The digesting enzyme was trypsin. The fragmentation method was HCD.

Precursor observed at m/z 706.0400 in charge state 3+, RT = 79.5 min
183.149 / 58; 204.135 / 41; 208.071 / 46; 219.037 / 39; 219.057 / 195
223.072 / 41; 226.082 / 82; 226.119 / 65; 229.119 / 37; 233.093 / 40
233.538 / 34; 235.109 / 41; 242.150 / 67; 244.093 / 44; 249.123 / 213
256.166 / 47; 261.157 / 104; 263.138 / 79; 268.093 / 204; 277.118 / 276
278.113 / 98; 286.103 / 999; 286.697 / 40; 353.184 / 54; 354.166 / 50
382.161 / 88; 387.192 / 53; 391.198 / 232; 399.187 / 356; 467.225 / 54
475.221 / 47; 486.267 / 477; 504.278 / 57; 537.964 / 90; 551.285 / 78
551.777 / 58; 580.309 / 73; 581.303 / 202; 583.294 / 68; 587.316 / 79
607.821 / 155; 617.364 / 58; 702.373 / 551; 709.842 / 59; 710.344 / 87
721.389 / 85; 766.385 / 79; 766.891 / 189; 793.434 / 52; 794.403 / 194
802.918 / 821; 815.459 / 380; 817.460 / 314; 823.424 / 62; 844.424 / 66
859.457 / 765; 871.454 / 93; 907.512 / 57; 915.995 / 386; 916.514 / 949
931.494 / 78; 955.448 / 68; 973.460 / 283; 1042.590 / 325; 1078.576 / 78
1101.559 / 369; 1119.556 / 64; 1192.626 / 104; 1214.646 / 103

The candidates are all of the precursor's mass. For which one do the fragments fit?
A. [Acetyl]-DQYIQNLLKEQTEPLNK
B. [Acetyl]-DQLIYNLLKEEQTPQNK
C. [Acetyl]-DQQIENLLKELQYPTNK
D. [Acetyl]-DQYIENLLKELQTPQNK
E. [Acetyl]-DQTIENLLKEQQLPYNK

Option: B; peptide: [Acetyl]-DQLIYNLLKEEQTPQNK. Matched b and y ions per candidate: 3 for A, 15 for B, 3 for C, 6 for D and 3 for E.

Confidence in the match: high, 99%
Ions assigned: [(261.157, "y2"), (486.267, "y4"), (587.316, "y5"), (844.424, "y7"), (973.460, "y8"), (1101.559, "y9"), (551.285, "y9(2+)"), (1214.646, "y10"), (607.821, "y10(2+)"), (721.389, "y12(2+)"), (802.918, "y13(2+)"), (859.457, "y14(2+)"), (915.995, "y15(2+)"), (286.103, "b2"), (399.187, "b3"), (955.448, "y8-18"), (794.403, "y13-17(2+)"), (268.093, "b2-18"), (382.161, "b3-17"), (226.119, "int(PQ)"), (242.150, "int(QL)"), (278.113, "int(YN)"), (391.198, "int(IYN)")]